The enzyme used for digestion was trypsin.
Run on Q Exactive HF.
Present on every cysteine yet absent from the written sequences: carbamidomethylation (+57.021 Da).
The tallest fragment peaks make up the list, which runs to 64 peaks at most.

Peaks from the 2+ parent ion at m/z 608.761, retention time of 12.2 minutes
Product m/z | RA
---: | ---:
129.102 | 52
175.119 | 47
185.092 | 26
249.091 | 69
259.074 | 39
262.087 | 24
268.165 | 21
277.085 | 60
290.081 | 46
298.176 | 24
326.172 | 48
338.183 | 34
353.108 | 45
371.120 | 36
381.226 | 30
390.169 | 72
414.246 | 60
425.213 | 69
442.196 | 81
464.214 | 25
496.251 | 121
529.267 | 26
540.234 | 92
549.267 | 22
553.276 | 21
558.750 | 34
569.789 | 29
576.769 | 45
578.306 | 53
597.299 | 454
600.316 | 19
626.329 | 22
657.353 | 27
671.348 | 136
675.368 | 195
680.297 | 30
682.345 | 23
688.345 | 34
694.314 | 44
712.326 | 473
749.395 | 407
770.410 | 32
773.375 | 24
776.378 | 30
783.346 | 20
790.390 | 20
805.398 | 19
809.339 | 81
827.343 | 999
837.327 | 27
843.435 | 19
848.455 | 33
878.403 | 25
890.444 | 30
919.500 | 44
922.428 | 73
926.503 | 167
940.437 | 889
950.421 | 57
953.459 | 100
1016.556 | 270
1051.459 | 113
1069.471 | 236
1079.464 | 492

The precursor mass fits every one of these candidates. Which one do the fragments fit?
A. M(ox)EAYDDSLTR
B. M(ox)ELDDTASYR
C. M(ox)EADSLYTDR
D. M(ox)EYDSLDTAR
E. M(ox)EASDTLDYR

Answer: B

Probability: 99%
Fragment annotation: {"175.119": "y1", "249.091": "a2", "259.074": "b2-18", "277.085": "b2", "326.172": "b3-64", "338.183": "y2", "390.169": "b3", "425.213": "y3", "496.251": "y4", "597.299": "y5", "694.314": "y6-18", "712.326": "y6", "809.339": "y7-18", "922.428": "y8-18", "940.437": "y8", "1051.459": "y9-18", "1069.471": "y9"}